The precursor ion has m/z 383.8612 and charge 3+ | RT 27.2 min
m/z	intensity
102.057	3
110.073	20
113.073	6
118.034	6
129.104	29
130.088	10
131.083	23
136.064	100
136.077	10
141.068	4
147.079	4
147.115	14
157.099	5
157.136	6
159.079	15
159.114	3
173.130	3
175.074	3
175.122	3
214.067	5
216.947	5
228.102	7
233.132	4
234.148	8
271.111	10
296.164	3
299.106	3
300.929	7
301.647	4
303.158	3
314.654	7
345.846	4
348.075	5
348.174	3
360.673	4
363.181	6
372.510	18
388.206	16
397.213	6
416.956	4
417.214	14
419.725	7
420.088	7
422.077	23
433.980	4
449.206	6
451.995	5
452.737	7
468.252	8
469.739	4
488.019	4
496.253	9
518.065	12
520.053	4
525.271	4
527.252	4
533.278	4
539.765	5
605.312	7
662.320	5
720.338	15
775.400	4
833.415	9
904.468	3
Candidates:
#1 NPYLEDRDK - 0.90
Mods: none; Elemental formula: C49H76N14O18; Precursor error: +13.5 ppm; Share of listed intensity explained: 18%; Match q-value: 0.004; Precursor neutral mass: 1148.562 Da
Annotation: 102.06 Imm-E; 129.10 y1-H2O; 130.09 y1-NH3; 136.08 Imm-Y; 147.12 y1; 345.85 y8+++; 388.21 y6++; 469.74 y7++; 533.28 y4; 662.32 y5; 775.40 y6

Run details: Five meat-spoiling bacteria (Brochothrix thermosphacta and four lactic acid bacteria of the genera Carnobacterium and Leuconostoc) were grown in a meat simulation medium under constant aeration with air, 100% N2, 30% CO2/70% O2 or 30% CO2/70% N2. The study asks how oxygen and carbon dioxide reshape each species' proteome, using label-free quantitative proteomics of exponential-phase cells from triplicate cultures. Proteolysis was carried out with trypsin. Precursors were fragmented using HCD; instrument: Q Exactive HF-X.